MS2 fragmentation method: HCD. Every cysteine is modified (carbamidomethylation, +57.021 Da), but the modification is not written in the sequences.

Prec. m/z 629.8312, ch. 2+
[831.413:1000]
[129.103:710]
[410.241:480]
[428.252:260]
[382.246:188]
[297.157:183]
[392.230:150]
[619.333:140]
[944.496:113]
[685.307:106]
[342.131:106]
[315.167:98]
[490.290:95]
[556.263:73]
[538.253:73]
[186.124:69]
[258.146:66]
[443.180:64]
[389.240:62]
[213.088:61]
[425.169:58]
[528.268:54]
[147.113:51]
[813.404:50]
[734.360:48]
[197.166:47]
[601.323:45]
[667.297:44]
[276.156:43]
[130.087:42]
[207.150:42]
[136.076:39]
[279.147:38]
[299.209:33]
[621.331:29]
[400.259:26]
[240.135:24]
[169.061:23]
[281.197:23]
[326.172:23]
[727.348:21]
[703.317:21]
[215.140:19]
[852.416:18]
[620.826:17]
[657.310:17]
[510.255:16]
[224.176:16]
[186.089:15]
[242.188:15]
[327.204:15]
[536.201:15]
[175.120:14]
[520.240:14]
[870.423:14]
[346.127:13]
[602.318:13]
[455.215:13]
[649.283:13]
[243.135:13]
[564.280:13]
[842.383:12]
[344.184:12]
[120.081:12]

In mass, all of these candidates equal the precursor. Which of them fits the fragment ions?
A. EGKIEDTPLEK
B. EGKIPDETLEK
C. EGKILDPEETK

Pick B, EGKIPDETLEK. In terms of matched b and y ions, the counts are 9 for A, 11 for B and 5 for C.

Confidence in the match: 99%
Labelled peaks: y1-H2O at 129.10, y1-NH3 at 130.09, y1 at 147.11, b2-H2O at 169.06, internal GK at 186.12, internal PD at 213.09, internal TL at 215.14, internal KI at 242.19, internal LE at 243.14, y2-H2O at 258.15, y2 at 276.16, b3-H2O at 297.16, internal GKI at 299.21, b3 at 315.17, internal IPD at 326.17, internal PDE at 342.13, internal ETL at 344.18, internal DET at 346.13, y3 at 389.24, a4 at 400.26, b4-H2O at 410.24, b4 at 428.25, internal PDET at 443.18, internal IPDE at 455.22, y4 at 490.29, internal PDETL at 556.26, y5-H2O at 601.32, y5 at 619.33, precursor-H2O++ at 620.83, internal PDETLE at 685.31, y6 at 734.36, y7-H2O at 813.40, y7 at 831.41, b8-H2O at 852.42, b8 at 870.42, y8 at 944.50